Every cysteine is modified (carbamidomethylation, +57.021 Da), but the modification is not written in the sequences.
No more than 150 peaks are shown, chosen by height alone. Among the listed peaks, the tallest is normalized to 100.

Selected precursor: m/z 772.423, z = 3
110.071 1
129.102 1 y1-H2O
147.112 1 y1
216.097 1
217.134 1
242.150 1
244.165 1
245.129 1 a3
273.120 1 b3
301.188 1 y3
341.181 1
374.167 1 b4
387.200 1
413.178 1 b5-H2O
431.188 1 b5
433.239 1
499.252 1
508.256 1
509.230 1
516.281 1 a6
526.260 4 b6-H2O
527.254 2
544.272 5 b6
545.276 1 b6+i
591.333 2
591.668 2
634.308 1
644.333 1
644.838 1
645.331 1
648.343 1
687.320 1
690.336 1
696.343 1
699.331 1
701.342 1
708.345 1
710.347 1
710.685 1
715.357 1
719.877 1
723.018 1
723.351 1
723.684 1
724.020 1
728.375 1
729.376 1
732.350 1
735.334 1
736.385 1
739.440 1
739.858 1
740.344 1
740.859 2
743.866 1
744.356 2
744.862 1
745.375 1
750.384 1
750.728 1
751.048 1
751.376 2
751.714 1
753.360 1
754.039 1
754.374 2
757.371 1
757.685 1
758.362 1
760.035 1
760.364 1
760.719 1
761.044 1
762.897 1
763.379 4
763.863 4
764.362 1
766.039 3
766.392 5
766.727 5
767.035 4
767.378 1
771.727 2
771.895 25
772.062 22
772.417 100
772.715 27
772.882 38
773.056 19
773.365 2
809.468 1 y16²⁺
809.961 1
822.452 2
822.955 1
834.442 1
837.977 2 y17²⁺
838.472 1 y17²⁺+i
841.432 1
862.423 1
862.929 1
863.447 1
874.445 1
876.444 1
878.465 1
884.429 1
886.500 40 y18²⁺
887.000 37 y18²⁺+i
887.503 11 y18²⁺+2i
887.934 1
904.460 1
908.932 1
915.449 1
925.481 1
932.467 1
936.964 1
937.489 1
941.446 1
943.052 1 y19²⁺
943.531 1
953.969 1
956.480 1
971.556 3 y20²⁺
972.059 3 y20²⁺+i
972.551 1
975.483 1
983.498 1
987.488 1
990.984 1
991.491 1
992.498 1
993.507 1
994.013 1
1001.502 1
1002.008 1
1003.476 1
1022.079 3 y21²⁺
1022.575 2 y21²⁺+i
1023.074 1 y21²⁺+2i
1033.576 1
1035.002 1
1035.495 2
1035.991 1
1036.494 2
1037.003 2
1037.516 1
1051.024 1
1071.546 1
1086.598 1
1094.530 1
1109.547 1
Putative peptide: SGQTGLPGPEGIVGIPGQRGRPGK - 90%
Modifications: none
Elemental formula: C99H167N33O31
Theoretical neutral mass: 2314.2506 Da
Explained intensity: 26%
Bonds covered: 8 of 23

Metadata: Conditions of this sample: run type: standard. Peptides were fragmented with HCD. Material: synthetic peptides.